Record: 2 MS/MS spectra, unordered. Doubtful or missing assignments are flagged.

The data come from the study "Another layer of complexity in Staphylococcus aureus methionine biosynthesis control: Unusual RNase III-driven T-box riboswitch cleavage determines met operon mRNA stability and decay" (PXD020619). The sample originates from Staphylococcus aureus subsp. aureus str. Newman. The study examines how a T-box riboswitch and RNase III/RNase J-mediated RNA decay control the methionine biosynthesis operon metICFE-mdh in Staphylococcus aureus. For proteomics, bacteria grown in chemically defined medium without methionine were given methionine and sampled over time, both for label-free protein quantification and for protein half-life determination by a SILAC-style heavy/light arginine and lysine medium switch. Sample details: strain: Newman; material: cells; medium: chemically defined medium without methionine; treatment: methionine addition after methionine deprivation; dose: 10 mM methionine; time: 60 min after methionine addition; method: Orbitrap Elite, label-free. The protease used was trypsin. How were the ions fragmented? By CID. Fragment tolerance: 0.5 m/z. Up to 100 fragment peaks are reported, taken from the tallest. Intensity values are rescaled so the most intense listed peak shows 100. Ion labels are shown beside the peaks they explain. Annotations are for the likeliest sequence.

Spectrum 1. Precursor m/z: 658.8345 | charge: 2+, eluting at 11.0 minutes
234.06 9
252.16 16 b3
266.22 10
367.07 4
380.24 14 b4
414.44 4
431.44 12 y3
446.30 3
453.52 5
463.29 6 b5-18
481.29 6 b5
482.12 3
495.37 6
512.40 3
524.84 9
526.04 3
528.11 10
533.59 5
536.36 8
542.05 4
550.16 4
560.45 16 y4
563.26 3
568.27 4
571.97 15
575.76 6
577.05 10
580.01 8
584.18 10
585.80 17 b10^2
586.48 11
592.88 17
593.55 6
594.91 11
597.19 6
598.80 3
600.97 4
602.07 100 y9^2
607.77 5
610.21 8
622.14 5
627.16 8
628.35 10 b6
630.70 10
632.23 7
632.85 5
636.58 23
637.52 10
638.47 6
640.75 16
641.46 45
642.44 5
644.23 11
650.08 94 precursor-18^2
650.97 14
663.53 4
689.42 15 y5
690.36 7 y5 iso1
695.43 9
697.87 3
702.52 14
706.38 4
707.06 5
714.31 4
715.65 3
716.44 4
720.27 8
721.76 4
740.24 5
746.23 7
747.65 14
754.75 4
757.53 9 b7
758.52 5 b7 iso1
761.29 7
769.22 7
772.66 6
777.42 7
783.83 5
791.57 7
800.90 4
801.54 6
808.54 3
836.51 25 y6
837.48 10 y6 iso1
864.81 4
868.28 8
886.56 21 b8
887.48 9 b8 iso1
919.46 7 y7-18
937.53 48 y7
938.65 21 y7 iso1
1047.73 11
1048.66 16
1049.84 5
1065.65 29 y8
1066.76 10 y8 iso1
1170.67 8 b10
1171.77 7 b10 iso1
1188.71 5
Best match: GGHQTFEEK(+57.02)VK, 90%
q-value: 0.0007
Order not shown by the fragments: K9-V10

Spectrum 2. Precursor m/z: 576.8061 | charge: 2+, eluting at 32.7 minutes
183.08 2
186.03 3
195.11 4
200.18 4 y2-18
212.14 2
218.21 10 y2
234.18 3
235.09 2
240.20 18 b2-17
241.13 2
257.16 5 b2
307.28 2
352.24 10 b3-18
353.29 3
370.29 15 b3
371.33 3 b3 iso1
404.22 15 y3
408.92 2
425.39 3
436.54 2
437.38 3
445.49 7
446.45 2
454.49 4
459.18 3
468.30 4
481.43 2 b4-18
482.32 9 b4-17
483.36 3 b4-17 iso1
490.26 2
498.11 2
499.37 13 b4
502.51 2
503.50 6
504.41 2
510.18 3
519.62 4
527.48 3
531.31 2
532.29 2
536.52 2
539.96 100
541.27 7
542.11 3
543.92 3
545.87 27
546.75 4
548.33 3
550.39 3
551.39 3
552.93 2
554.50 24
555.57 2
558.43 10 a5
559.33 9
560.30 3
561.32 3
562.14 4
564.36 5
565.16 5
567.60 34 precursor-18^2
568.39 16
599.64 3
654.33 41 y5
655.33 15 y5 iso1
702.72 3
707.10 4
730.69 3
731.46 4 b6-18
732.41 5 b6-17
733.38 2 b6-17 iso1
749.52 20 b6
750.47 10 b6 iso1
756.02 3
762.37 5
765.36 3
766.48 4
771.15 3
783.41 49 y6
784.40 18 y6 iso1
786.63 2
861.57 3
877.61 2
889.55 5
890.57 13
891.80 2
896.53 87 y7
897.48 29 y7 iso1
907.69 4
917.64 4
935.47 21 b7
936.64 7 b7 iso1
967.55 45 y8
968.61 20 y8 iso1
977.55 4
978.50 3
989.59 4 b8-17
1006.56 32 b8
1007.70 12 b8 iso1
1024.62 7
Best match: (+57.02)-KAIESYWAK, 75% or K(+57.02)AIESYWAK, 10%
The fragments leave the site open.